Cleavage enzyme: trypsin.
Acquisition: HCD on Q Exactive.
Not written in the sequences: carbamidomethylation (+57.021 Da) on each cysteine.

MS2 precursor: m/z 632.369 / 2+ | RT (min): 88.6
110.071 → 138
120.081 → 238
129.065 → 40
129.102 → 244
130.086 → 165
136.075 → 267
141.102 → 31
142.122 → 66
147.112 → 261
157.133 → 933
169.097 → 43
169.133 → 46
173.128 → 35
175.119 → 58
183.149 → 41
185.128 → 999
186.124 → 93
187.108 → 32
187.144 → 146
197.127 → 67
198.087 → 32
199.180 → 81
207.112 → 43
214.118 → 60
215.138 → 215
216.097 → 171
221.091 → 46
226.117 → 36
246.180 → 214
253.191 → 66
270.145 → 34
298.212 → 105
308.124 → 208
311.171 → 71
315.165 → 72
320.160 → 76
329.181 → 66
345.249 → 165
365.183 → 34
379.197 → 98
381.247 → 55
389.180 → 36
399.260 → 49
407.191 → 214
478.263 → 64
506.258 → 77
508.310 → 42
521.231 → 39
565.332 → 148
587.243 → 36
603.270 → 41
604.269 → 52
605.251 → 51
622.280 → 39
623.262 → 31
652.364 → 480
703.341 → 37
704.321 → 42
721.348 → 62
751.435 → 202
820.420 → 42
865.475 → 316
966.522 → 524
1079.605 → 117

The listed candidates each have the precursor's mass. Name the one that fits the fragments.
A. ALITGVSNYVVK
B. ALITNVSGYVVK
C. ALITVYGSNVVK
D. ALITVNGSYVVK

The peptide is ALITNVSGYVVK (B). Ion types: b and y; matched: 10 for A, 13 for B, 9 for C and 11 for D.

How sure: 0.99
Fragment ions:
ion	m/z
y1-H2O	129.102
y1-NH3	130.086
imm. Y	136.075
y1	147.112
a2	157.133
VS-H2O internal	169.097
b2	185.128
NV-CO internal	186.124
VS internal	187.108
IT-CO internal	187.144
IT-H2O internal	197.127
TN-H2O internal	198.087
NV internal	214.118
IT internal	215.138
TN internal	216.097
GY internal	221.091
y2	246.180
b3	298.212
SGY internal	308.124
ITN-H2O internal	311.171
TNV internal	315.165
GYV internal	320.160
ITN internal	329.181
y3	345.249
b4-H2O	381.247
b4	399.260
VSGY internal	407.191
y4	508.310
y5	565.332
y6	652.364
y7	751.435
y8	865.475
y9	966.522
y10	1079.605